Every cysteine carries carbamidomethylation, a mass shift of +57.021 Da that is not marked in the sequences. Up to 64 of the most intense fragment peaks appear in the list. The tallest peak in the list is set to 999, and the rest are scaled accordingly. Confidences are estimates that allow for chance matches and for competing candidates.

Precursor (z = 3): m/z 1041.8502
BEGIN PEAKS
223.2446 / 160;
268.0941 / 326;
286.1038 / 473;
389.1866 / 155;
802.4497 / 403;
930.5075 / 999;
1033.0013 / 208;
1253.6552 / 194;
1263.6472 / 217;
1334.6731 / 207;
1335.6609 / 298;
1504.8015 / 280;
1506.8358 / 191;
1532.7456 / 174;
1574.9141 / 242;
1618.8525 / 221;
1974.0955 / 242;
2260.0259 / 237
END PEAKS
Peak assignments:
286.1038	b3-H2O
802.4497	y8
930.5075	y10
1263.6472	y13
1334.6731	y14
Sequences that fit: {"[+42.0106]-SSSNSNSCSVVLLELGIAAFDGAGNAVASRK": 0.60}
Measured neutral mass: 3122.529 Da

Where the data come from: The sample derives from Nitrososphaera viennensis EN76. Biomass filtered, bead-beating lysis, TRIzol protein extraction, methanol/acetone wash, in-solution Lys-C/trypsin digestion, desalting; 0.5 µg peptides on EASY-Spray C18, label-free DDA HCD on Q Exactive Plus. Recorded for this sample: strain: EN76; material: cells; treatment: copper limitation (TETA chelator); time: 13 days; extract: TRIzol protein extract. Protease: trypsin. Mass spectrometer used: Q Exactive Plus. Fragment peaks have been charge-reduced to 1+ wherever their charge could be determined.